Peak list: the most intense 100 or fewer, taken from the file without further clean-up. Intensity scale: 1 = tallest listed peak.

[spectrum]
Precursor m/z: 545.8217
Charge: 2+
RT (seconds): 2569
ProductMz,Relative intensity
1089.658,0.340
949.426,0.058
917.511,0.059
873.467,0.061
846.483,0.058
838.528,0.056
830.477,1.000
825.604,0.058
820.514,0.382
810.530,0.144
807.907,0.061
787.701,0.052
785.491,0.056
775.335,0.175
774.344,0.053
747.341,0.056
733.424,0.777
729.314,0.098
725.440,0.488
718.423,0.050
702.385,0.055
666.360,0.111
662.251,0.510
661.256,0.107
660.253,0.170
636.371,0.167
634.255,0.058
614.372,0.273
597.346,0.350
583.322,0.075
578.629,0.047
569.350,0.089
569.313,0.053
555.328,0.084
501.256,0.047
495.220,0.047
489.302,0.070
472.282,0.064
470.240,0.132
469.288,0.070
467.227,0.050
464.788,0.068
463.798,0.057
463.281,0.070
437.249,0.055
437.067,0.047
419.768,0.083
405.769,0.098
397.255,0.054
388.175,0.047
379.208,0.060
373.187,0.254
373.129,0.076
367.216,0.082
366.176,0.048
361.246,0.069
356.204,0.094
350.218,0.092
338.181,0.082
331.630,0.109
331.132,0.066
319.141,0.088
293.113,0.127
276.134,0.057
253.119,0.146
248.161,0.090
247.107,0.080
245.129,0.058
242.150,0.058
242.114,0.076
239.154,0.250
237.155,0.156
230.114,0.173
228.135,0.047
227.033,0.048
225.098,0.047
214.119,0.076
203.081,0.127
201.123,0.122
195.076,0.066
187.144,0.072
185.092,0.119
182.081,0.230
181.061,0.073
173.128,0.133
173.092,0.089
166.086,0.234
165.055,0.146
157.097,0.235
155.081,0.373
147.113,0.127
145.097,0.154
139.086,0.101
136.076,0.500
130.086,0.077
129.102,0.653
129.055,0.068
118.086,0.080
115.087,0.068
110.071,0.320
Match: AQRIQKLSF
Match probability: 90%
Alternatives: n/a
Modified residues: none; Monoisotopic mass: 1089.6295 Da; Precursor error: -0.6 ppm; Share of listed intensity explained: 16%
Annotation:
y1	166.086
y2	253.119
b3	356.204
b7²⁺	419.768
b8²⁺	463.281
b4	469.288
a5	569.350
b5	597.346
b6	725.440
a7	810.530
b7-H2O	820.514
b7	838.528
Probable co-eluting peptide: ATSPPFQLTK (2+, m/z 545.30): y1 147.113, b2 173.092, y2 248.161, y3 361.246, y4 489.302, y5 636.371, y6 733.424, y7 830.477, y8 917.511

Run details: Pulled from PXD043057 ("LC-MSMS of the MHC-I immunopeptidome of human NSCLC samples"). Source organism: Homo sapiens. Sample details: material: lung tumor tissue; clinical group: non-small cell lung carcinoma; extract: MHC class I immunoprecipitation (W6/32), eluted peptides. Enzyme: none (no digestion step). The peptides were measured on orbitrap.